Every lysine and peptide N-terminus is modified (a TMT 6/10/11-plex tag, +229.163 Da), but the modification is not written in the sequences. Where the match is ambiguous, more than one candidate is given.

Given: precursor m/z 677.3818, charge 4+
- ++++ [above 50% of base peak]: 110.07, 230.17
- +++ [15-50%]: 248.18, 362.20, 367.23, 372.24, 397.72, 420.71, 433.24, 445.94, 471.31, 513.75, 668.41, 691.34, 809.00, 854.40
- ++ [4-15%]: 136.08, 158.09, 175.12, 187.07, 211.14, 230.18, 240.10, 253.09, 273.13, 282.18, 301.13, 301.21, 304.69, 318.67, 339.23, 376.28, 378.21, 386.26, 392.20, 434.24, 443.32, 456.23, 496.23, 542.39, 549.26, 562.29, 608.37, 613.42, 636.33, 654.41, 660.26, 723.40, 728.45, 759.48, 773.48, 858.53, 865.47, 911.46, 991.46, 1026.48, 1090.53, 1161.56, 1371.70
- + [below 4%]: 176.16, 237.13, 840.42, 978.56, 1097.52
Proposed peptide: AAVHDAALKPLAVHYEQATSR
Certainty: firm
Modifications: only the fixed ones | Error: -1.4 ppm | Explained intensity: 74% | Backbone bonds with an ion: 17 of 20 | From protein: Carbonic anhydrase (CA2, F6YS25) | Residues: 126-146 | Species: Equus caballus | Neutral mass: 2705.498 Da
Annotation: 110.07 [immonium H], 230.17 [tag ion], 362.20 [b5++], 854.40 [y7+], 471.31 [b3+], 445.94 [b9+++], 668.41 [b9++], 397.72 [b6++], 691.34 [y6+], 433.24 [b7++], 809.00 [b12++], 372.24 [b2+], 991.46 [y8+], 175.12 [y1+], 562.29 [y5+], 1371.70 [y12+], 723.40 [b5+], 773.48 [b11++], 304.69 [b4++], 496.23 [y8++], 858.53 [b13++], 301.21 [b1+], 136.08 [immonium Y], 434.24 [y4+], 613.42 [internal AALK], 282.18 [internal PLA], 158.09 [y1-NH3+], 301.13 [internal HY], 273.13 [y5-NH3++], 865.47 [b7+], 211.14 [internal PL], 443.32 [a3+], 608.37 [b4+], 253.09 [internal HD], 187.07 [internal DA], 542.39 [internal ALK], 1161.56 [y10+], 1090.53 [y9+], 237.13 [internal VH], 978.56 [b8+]

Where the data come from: Taxonomy: Equus caballus. Conditions of this sample: strain: Thoroughbred; material: gluteus medius muscle; mixed groups: 5 RER-susceptible and 5 control horses in one TMT11 multiplex. The sample was digested using trypsin. The peptides were measured on Q Exactive HF.